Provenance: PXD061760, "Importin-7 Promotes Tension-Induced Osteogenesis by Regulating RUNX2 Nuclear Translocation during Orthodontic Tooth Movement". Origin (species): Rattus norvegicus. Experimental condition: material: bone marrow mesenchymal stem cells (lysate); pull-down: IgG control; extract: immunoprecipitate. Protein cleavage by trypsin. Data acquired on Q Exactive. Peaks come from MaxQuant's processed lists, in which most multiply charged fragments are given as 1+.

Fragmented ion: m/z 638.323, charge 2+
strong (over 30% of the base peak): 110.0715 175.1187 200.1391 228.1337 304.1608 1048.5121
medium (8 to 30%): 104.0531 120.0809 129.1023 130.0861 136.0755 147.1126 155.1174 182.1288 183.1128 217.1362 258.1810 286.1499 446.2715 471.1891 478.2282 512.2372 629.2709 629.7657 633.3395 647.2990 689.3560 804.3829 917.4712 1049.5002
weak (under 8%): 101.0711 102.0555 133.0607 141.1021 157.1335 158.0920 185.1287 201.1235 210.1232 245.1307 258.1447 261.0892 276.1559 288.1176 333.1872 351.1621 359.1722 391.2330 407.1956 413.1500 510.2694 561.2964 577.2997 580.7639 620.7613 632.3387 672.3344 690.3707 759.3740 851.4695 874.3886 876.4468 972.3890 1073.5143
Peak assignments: 200.1391 a2; 1048.5121 y9; 175.1187 y1; 228.1337 b2; 804.3829 y7; 917.4712 y8; 689.3560 y6; 104.0531 immonium M; 446.2715 y4; 217.1362 internal IM-CO; 561.2964 y5; 245.1307 internal IM; 333.1872 y3; 101.0711 immonium Q; 158.0920 y1-NH3; 210.1232 b2-H2O; 359.1722 b3; 672.3344 y6-NH3
Candidate peptides:
#1 NIMLDQDITGR (confidence 99%)
Calculated mass: 1274.6289 Da | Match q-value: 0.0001 | Precursor neutral mass: 1274.631 Da | Residues the ladder does not order: N1-I2, T9-G10